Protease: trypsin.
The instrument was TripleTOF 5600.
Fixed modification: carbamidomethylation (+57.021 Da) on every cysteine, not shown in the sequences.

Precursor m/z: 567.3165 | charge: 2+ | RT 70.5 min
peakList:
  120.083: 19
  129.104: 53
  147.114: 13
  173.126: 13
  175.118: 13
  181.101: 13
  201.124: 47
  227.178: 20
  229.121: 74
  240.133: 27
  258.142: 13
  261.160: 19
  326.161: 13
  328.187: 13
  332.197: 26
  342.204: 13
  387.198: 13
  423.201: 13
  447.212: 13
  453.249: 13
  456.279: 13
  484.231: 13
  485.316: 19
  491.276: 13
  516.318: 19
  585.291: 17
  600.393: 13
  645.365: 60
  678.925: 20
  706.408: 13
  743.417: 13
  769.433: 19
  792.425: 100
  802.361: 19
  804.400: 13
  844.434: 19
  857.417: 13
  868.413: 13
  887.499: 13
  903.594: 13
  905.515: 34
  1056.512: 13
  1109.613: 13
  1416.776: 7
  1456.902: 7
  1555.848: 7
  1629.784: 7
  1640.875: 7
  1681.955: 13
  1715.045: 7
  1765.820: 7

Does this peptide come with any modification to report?
None.

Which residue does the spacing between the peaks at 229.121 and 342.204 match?
Here the gap is 113.083, a match for leucine or isoleucine (L/I) with its residue mass of 113.084.

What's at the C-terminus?
Lysine, written K.

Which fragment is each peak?
y1 = 147.114 | y3 = 332.197 | y5 = 516.318 | y6 = 645.365 | y7 = 792.425 | y8 = 905.515 | b2 = 229.121 | b3 = 342.204 | y1-18 = 129.104 | y2-17 = 258.142 | y8-18 = 887.499 | a2 = 201.124 | int. LL = 227.178 | int. LF = 261.160 | immonium F = 120.083

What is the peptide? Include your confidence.
DLLFEALGQK (confident)

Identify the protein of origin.
Phenylalanine--tRNA ligase beta subunit (A0A8C1MKV2), residues 9 to 18 (other genes whose proteins hold it: 12).

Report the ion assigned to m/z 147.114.
At m/z 147.114 the ion is y1, which denotes the last residue (K), charge 1+.

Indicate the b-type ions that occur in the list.
b2 and b3.

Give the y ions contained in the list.
y1, y3, y5, y6, y7 and y8.